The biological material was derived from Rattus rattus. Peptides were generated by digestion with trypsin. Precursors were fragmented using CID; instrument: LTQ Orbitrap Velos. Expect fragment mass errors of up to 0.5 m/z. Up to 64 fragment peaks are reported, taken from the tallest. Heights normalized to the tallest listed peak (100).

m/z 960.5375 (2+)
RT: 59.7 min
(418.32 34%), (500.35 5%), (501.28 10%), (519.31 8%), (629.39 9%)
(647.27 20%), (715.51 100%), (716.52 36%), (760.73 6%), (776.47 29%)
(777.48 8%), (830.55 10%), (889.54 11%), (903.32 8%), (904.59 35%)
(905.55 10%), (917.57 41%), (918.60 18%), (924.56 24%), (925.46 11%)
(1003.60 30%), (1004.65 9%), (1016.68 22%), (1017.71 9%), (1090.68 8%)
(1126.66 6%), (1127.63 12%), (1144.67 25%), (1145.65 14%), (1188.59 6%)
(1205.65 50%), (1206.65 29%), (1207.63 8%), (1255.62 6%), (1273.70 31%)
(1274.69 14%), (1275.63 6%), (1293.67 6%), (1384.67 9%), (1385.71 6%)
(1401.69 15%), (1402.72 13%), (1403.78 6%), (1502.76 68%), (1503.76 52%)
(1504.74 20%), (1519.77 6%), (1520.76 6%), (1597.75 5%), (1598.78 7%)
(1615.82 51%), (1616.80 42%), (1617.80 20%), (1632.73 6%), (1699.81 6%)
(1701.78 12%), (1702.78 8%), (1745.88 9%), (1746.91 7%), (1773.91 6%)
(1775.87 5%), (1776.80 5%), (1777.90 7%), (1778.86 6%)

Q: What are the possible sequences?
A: (itraq8)-LTQEQVSDSQVLIR (very high, 99%)

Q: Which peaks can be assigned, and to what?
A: {"y6+": 715.51, "y13+": 1502.76, "y13+ isotope": 1503.76, "b12-NH3+": 1615.82, "b8+": 1205.65, "b12-NH3+ isotope": 1616.80, "y8+": 917.57, "y6+ isotope": 716.52, "b5+": 904.59, "b1+": 418.32, "y11+": 1273.70, "b6+": 1003.60, "b4+": 776.47, "b8+ isotope": 1206.65, "y10+": 1144.67, "y9+": 1016.68, "y8+ isotope": 918.60, "y12+": 1401.69, "y10+ isotope": 1145.65, "y10-NH3+": 1127.63, "b5+ isotope": 905.55, "b2-H2O+": 501.28, "y7+": 830.55, "b13+": 1745.88, "y12-NH3+": 1384.67, "b3-H2O+": 629.39, "b6+ isotope": 1004.65, "y9+ isotope": 1017.71, "b2+": 519.31, "b4+ isotope": 777.48, "b7+": 1090.68, "b13+ isotope": 1746.91, "y12-NH3+ isotope": 1385.71, "b11+ isotope": 1520.76, "y10-H2O+": 1126.66, "b8-NH3+": 1188.59, "b11+": 1519.77, "y11-H2O+": 1255.62, "y4+": 500.35}

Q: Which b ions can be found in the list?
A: b1, b2, b4, b5, b6, b7, b8, b11 and b13.

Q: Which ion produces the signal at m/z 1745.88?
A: That's b13+ at m/z 1745.88, in other words the first 13 residues (LTQEQVSDSQVLI), charge 1+.

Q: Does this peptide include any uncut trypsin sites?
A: Missed cleavages: none.